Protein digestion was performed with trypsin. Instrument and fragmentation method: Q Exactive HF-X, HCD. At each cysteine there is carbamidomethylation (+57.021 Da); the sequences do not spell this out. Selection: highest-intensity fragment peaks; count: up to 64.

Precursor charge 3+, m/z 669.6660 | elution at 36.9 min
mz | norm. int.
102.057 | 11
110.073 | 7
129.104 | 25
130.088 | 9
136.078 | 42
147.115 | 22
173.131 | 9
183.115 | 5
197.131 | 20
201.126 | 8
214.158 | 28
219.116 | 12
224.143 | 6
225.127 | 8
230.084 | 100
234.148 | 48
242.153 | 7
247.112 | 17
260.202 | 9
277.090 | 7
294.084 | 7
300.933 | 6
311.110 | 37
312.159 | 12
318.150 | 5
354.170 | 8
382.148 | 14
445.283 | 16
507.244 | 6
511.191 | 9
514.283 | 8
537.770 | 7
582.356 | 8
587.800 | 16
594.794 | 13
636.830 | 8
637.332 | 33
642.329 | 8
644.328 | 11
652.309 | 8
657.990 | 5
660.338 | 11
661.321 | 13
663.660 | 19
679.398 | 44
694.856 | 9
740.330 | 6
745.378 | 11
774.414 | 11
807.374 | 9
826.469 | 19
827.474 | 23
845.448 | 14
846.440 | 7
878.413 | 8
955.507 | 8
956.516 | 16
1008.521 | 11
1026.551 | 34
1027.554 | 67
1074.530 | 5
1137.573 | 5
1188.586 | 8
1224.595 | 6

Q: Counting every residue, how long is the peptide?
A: The peptide is 18 residues long.

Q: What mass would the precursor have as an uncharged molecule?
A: Multiplying (m/z − 1.00728) by 3 gives a neutral mass of 2005.976 Da.

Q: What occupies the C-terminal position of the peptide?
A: That is lysine (K).

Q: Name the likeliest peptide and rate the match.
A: QIEM(+15.99)TTVNGPIHYTGDSK (very high, 99%)

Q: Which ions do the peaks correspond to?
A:
234.148: y2
136.078: Y immonium
214.158: a2
129.104: y1-H2O
147.115: y1
663.660: precursor-H2O+++
594.794: y11++
644.328: y12++
745.378: y14++
102.057: E immonium
660.338: b12-H2O++
694.856: y13++
807.374: y7
130.088: y1-NH3
225.127: b2-NH3
878.413: b16-H2O++
1188.586: y11
354.170: b3-NH3
242.153: b2
537.770: y10++
110.073: H immonium
507.244: y5
224.143: b2-H2O
1074.530: y10
Probable co-eluting peptide: YM(+15.99)AEFPHGQLK, charge 2, m/z 668.83; its peaks: y2 260.202, b2 311.110, b3 382.148, y4 445.283, b4 511.191, y6 679.398, y7 826.469, y8 955.507, y9 1026.551